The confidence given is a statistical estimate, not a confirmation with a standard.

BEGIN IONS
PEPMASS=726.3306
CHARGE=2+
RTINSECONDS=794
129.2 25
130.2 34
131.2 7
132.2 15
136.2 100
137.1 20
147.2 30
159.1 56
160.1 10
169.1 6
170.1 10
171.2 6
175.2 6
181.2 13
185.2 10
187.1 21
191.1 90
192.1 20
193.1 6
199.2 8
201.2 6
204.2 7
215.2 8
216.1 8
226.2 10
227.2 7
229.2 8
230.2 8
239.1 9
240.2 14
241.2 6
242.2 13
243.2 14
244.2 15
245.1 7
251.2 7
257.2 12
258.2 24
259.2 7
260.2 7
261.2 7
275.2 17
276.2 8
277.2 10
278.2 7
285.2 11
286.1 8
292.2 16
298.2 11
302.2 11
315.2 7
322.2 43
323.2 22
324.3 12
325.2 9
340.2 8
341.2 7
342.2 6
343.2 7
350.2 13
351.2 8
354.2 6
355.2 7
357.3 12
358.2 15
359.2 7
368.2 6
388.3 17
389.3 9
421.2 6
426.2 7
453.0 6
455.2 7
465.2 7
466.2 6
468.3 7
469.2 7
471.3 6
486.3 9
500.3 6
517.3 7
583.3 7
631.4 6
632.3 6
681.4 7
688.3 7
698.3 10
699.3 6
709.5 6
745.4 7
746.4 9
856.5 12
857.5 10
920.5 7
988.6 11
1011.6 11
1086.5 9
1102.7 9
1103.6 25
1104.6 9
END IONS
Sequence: YWDNQNNELQK [secure]
Mods: none; Formula: C63H90N18O22; Mass error: -0.7 ppm; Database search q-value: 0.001; Order taken from the database: Y1-W2, N4-Q5
Marked peaks:
| m/z | ion |
|---|---|
| 159.1 | W immonium |
| 322.2 | a2+ |
| 130.2 | y1-NH3+ |
| 147.2 | y1+ |
| 129.2 | y1-H2O+ |
| 258.2 | y2-NH3+ |
| 388.3 | y3+ |
| 275.2 | y2+ |
| 350.2 | b2+ |
| 257.2 | y2-H2O+ |
| 856.5 | y7-NH3+ |
| 1102.7 | y9+ |
| 465.2 | b3+ |
| 517.3 | y4+ |
| 745.4 | y6+ |
| 631.4 | y5+ |
| 500.3 | y4-NH3+ |

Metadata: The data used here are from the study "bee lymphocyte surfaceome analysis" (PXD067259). Derived from Apis mellifera. Conditions of this sample: material: hemocytes; extract: cell-surface tryptic shaving peptides. Enzyme used for proteolysis: trypsin. Spectra were acquired by HCD fragmentation; the instrument was Orbitrap Exploris 240. Fragment m/z values are accurate only to about 0.5.